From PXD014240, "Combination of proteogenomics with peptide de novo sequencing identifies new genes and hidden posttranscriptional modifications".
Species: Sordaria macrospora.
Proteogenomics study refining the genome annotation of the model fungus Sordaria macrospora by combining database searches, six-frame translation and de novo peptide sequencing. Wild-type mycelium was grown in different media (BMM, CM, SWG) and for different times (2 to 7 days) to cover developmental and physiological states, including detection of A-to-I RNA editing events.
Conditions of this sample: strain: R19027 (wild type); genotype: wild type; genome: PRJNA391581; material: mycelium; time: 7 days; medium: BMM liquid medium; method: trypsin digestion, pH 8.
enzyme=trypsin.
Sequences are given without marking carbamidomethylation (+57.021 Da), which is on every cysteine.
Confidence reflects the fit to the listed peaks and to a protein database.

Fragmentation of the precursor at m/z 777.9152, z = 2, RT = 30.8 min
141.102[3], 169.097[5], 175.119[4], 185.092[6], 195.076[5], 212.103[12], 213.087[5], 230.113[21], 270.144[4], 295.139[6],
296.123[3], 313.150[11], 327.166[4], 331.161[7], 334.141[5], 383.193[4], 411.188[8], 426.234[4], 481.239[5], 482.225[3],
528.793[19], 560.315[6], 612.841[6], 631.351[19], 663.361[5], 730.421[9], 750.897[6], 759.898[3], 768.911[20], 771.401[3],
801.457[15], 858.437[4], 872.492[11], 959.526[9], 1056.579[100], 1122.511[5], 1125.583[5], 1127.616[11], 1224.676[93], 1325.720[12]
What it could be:
1) QTTPAPSAAVAAQSVR: 0.99
Modifications: none
Elemental formula: C65H111N21O23
Calculated monoisotopic mass: 1553.8162 Da
Precursor mass error: -0.2 ppm
Bonds covered: 11 of 15
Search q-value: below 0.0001
From protein: DNA polymerase epsilon subunit D (SMACR_02803, A0A8S8ZXT3)
Organism: Sordaria macrospora
Order taken from the database: Q1-T2, A12-V15
Marked peaks:
141.10,internal-PA-CO
169.10,internal-PA
175.12,y1
185.09,internal-PS
212.10,b2-H2O
213.09,b2-NH3
230.11,b2
270.14,internal-TPA
313.15,b3-H2O
327.17,internal-APSA
331.16,b3
411.19,b4-NH3
426.23,internal-PSAAV
481.24,b5-H2O
482.23,b5-NH3
528.79,y11++
560.32,y5
612.84,y13++
631.35,y6
663.36,y14++
730.42,y7
768.91,precursor-H2O++
801.46,y8
872.49,y9
959.53,y10
1056.58,y11
1127.62,y12
1224.68,y13
1325.72,y14